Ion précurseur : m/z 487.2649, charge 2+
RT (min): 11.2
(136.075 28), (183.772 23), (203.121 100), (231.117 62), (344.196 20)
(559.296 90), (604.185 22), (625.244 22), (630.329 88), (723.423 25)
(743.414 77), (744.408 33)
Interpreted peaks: 559.30 y7; 630.33 y8 +A; 743.41 y9 +L; 231.12 b2 +MV; 344.20 b3 +L; 203.12 a2
Best candidate: MVLAGAGGAAR [0.90]
Mods: none
Molecular formula: C40H72N14O12S
Share of listed intensity explained: 74%
Bond coverage: 3 of 10
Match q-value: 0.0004
Taxon: Eubacterium maltosivorans
Precursor neutral mass: 972.515 Da
Stretches of unproven order: M1-V2, G5-R11

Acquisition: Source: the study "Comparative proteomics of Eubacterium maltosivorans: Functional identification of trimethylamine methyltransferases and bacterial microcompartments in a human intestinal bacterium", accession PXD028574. Taxon: Eubacterium maltosivorans. Experimental condition: material: cells; medium: basal medium with 2.5 g/L peptone and 2.5 g/L yeast extract; treatment: betaine; dose: 20 mM; time: late exponential phase. Protein digestion was performed with trypsin. Acquired on Orbitrap Exploris 480 with HCD.